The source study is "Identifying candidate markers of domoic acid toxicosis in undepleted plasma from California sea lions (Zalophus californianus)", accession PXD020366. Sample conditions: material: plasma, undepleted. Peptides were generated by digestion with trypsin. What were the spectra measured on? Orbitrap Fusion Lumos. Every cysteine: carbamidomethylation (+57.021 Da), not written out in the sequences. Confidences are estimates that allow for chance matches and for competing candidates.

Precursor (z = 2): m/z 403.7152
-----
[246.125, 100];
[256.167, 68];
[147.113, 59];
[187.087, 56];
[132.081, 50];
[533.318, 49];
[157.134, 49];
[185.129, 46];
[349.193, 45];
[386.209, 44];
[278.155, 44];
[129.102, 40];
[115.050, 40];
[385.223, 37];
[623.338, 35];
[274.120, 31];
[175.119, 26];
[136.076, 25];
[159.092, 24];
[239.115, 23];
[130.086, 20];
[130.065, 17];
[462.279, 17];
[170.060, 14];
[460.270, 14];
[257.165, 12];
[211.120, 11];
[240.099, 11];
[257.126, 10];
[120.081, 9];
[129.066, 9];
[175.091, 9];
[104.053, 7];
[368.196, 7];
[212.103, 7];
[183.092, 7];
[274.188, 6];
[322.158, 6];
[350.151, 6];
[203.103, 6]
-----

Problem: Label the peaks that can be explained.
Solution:
* 104.05 = imm(M)
* 129.10 = y1-H2O
* 130.09 = y1-NH3
* 147.11 = y1
* 159.09 = imm(W)
* 246.13 = a2
* 256.17 = int AIA
* 274.12 = b2
* 278.16 = y2
* 349.19 = y3
* 462.28 = y4
* 533.32 = y5

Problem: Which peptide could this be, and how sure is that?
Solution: SWAIAMK
Assignment confidence: very strong, 99%
Could also be: none

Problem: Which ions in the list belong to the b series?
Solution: b2.

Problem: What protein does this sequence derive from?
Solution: Apolipoprotein B-100 isoform X1 (APOB, A0A6J2FF83), residues 4380 to 4386.

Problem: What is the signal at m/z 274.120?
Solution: The annotation at m/z 274.120 is b2, which stands for the first 2 residues (SW), charge 1+.